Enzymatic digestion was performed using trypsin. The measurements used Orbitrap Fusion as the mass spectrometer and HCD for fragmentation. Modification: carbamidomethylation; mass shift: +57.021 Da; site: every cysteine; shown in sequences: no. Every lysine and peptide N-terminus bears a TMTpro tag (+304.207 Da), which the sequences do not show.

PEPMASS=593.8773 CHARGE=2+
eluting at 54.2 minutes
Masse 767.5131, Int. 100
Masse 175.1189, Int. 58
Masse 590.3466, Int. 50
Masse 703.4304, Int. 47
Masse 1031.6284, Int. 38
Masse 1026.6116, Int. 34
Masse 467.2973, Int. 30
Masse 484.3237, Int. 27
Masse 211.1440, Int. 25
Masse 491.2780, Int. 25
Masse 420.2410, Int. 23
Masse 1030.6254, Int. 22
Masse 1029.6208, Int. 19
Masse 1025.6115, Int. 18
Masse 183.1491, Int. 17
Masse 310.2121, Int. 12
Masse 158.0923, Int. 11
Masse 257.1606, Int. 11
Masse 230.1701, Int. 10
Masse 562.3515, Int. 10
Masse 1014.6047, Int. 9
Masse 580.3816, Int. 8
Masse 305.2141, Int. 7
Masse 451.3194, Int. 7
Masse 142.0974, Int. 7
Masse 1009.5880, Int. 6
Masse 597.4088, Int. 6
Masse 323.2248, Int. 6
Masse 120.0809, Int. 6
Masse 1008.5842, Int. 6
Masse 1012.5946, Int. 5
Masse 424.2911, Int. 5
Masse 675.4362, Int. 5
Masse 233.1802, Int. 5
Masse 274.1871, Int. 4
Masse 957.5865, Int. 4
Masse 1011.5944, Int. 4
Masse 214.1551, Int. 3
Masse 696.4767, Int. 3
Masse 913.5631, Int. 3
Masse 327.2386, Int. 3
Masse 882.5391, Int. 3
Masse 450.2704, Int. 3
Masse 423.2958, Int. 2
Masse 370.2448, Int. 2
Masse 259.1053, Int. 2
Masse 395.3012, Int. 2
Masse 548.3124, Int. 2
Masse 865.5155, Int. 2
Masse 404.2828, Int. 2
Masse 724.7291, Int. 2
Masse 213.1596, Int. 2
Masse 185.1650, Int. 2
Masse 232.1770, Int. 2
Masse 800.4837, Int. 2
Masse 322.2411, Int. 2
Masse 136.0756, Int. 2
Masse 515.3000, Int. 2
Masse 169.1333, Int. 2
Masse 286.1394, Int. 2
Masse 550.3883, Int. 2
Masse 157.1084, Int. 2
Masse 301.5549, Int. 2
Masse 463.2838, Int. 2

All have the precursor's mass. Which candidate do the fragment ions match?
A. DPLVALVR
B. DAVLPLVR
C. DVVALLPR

B - DAVLPLVR.

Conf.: 0.99
Assignments:
175.1189	y1
274.1871	y2
484.3237	y4
597.4088	y5
696.4767	y6
767.5131	y7
420.2410	b1
491.2780	b2
590.3466	b3
703.4304	b4
800.4837	b5
913.5631	b6
157.1084	y1-H2O
158.0923	y1-NH3
257.1606	y2-NH3
370.2448	y3-NH3
467.2973	y4-NH3
580.3816	y5-NH3
463.2838	a2
562.3515	a3
675.4362	a4
183.1491	internal-LP-CO
185.1650	internal-VL-CO
211.1440	internal-LP
213.1596	internal-VL
310.2121	internal-VLP
423.2958	internal-VLPL
305.2141	tag ion